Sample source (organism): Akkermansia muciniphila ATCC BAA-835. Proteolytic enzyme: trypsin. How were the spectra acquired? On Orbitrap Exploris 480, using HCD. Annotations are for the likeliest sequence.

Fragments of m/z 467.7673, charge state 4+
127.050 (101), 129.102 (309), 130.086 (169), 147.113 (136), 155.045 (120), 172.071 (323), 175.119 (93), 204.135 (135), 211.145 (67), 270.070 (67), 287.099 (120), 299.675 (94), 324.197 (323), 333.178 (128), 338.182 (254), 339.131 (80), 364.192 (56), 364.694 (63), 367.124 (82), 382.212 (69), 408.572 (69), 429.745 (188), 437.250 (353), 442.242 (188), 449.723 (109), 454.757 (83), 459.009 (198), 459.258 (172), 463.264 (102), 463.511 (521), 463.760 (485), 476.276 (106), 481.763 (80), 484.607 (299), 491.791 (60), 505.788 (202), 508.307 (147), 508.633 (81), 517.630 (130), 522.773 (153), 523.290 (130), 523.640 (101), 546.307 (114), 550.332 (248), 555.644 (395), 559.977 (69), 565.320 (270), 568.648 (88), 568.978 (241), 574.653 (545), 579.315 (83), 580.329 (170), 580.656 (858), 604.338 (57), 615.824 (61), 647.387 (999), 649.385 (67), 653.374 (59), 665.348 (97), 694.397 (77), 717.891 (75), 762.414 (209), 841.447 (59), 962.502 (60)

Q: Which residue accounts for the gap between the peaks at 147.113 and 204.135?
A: For a gap of 57.022, the match is glycine (G), with residue mass 57.021.

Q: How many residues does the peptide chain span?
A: It contains 17 residues.

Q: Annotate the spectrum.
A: 574.65 = b16+++ | 463.51 = precursor-NH3++++ | 463.76 = precursor-NH3++++ 13C | 555.64 = b15+++ | 129.10 = y1-H2O | 484.61 = b13+++ | 762.41 = y14-H2O++ | 505.79 = b9++ | 442.24 = b4 | 429.75 = y8++ | 580.33 = b5-H2O | 130.09 = y1-NH3 | 522.77 = y10++ | 147.11 = y1 | 204.14 = y2 | 517.63 = b14+++ | 476.28 = y13+++ | 463.26 = precursor-H2O++++ | 299.68 = b5++ | 579.32 = y11++ | 694.40 = b6-NH3 | 717.89 = b13-NH3++ | 408.57 = b11+++ | 841.45 = y8-NH3 | 653.37 = b12-NH3++

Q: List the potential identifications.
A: RVADRLIGEGRVEVNGK, probability 99%
Probable second peptide in the scan: GNDPIVYR (2+), giving 172.07 = b2 | 175.12 = y1 | 287.10 = b3 | 338.18 = y2 | 437.25 = y3 | 550.33 = y4 | 647.39 = y5